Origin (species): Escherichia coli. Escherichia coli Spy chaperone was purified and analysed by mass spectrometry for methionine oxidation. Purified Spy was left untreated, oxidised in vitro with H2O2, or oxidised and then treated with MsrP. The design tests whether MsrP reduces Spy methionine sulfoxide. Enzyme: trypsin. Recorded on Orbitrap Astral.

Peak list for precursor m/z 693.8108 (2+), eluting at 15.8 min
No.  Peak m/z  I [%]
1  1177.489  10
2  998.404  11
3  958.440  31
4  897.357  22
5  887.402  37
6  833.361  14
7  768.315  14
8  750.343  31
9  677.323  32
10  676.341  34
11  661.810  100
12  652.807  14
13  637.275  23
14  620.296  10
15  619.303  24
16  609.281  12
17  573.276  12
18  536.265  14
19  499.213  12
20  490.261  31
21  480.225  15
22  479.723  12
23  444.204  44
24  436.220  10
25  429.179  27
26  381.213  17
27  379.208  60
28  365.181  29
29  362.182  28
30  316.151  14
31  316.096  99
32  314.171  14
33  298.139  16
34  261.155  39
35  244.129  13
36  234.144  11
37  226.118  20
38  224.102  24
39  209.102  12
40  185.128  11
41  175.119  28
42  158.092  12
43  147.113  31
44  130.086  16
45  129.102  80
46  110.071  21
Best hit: AN[Ammonia-loss]M[Oxidation]LAHMETQNK
Reliability: 0.75
Neutral mass: 1385.607 Da
Fragment matches: H immonium 110.071, y1-H2O 129.102, y1-NH3 130.086, y1 147.113, int. LA 185.128, int. AH 209.102, y2-NH3 244.129, y2 261.155, b3 316.096, b4-CH4SO 365.181, b4 429.179, b5-CH4SO 436.220, y7++ 444.204, y8++ 479.723, y4 490.261, y9++ 536.265, b6-CH4SO 573.276, a6 609.281, y5 619.303, b6 637.275, precursor-CH4SO++ 661.810, y6 750.343, b7 768.315, b8-CH4SO 833.361, y7 887.402, b8 897.357, y8 958.440, b9 998.404